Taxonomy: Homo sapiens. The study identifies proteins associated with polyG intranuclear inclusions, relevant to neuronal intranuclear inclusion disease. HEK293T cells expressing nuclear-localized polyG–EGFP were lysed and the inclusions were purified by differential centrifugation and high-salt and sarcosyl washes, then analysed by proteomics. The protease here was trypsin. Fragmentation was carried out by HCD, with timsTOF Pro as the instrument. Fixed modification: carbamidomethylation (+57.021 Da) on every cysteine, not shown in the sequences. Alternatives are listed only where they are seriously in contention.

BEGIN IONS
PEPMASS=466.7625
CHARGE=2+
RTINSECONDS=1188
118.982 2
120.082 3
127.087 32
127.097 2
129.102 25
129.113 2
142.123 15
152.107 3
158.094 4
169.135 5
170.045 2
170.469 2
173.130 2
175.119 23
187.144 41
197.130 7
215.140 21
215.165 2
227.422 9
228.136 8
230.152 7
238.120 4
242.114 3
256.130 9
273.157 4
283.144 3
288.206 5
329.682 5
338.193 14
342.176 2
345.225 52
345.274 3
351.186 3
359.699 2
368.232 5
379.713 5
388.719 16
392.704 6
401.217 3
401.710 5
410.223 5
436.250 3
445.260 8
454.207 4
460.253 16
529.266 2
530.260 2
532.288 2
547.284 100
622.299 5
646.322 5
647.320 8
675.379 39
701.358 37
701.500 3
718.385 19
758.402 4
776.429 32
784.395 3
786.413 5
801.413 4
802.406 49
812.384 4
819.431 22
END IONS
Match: ITK[Carbamyl]SDGIR, high, 90%
Chemical formula: C38H69N13O14
Calculated mass: 931.5087 Da
Precursor mass error: +1.9 ppm
Species: Homo sapiens
Interpreted peaks: imm R (129.11), y1-17 (158.09), y1 (175.12), a2 (187.14), b2-18 (197.13), b2 (215.14), b4-18^2+ (228.14), internal TK[Carbamyl] (273.16), y2 (288.21), y3 (345.23), y6-17^2+ (351.19), y6^2+ (359.70), b3-18 (368.23), b7^2+ (379.71), y7-18^2+ (401.22), y7-17^2+ (401.71), y7^2+ (410.22), y4 (460.25), y5-18 (529.27), y5-17 (530.26), y5 (547.28), y6-17 (701.36), y6 (718.39), b7 (758.40), y7-18 (801.41), y7-17 (802.41), y7 (819.43)